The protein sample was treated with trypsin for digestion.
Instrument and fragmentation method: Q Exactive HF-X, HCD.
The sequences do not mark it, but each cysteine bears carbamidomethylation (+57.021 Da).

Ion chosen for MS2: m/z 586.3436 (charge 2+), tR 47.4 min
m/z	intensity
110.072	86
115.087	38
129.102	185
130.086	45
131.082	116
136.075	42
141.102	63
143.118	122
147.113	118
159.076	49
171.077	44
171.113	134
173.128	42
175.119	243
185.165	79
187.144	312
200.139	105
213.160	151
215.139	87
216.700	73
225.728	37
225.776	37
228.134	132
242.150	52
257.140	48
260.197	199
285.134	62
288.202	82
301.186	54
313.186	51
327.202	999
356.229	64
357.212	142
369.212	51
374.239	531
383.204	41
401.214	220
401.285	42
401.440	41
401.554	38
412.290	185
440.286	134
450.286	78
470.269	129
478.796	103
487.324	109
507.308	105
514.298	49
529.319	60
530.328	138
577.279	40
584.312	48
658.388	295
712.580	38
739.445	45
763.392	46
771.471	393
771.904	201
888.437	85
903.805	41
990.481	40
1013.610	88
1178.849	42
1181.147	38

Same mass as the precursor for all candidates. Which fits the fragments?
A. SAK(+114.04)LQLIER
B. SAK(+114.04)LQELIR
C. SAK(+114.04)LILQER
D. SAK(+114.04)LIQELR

Choose B, SAK(+114.04)LQELIR.

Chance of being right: 0.99
Fragment ions:
| m/z | ion |
|---|---|
| 175.119 | y(1) |
| 288.202 | y(2) |
| 401.285 | y(3) |
| 530.328 | y(4) |
| 658.388 | y(5) |
| 771.471 | y(6) |
| 1013.610 | y(7) |
| 507.308 | y(7)²⁺ |
| 159.076 | b(2) |
| 401.214 | b(3) |
| 514.298 | b(4) |
| 383.204 | b(3)-H2O |
| 131.082 | a(2) |